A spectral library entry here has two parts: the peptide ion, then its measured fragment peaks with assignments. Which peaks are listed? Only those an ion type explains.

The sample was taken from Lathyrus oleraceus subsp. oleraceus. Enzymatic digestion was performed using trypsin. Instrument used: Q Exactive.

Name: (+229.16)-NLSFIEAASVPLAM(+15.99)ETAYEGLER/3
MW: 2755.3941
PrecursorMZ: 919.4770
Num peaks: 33
120.081 10 imm. F
175.119 16 y1
183.149 20 int(PL-CO)
211.144 16 int(PL)
230.170 13 tag ion
243.134 9 int(IE)
282.181 10 int(PLA)
344.212 14 b1
429.304 5 a2
457.297 17 b2
474.267 22 y4
526.319 13 b3-H2O
544.329 34 b3
603.311 5 y5
663.402 15 a4
673.387 15 b4-H2O
691.397 100 b4
766.373 8 y6
776.486 6 a5
804.482 68 b5
837.410 11 y7
905.531 6 a6
933.524 62 b6
938.457 16 y8
1004.560 24 b7
1067.500 10 y9
1075.601 11 b8
1144.623 32 b9-H2O
1150.536 12 y10-CH4SO
1162.635 7 b9
1221.573 14 y11-CH4SO
1334.659 4 y12-CH4SO
1431.714 64 y13-CH4SO
Estimated probability: 0.99

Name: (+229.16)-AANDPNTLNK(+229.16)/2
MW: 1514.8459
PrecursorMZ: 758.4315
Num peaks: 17
230.170 100 tag ion
273.212 13 a1
295.140 4 int(PNT-H2O)
301.207 17 b1
313.151 5 int(PNT)
344.249 5 a2
372.244 13 b2
376.275 22 y1
458.291 3 a3
486.287 11 b3
490.319 17 y2
584.287 4 b4-NH3
601.314 77 b4
603.402 12 y3
704.451 5 y4
812.410 5 b6
915.546 37 y6
Estimated probability: 0.99

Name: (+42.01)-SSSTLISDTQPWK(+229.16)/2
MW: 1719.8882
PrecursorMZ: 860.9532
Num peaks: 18
199.071 28 b2-H2O
215.139 5 int(TL)
217.082 10 b2
230.114 4 int(TQ)
230.170 50 tag ion
286.103 25 b3-H2O
304.114 5 b3
376.275 59 y1
387.151 74 b4-H2O
405.161 10 b4
500.235 32 b5-H2O
518.247 5 b5
562.355 18 y2
659.408 100 y3
770.441 13 y4-NH3
888.517 8 y5
1090.577 10 y7
1203.660 4 y8
Estimated probability: 0.99

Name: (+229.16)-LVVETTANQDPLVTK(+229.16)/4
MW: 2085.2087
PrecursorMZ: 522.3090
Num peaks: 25
183.149 15 int(PL-CO)
211.144 9 int(PL)
213.087 5 int(DP)
230.170 41 tag ion
243.109 7 int(NQ)
244.093 5 int(QD)
315.259 13 a1
343.254 45 b1
358.135 8 int(NQD)
376.275 53 y1
414.327 9 a2
442.323 79 b2
477.323 100 y2
513.396 5 a3
541.391 66 b3
576.392 48 y3
642.437 7 a4
670.434 49 b4
689.476 10 y4
753.470 22 b5-H2O
771.481 12 b5
786.528 22 y5
854.519 23 b6-H2O
872.529 6 b6
925.555 7 b7-H2O
Estimated probability: 0.99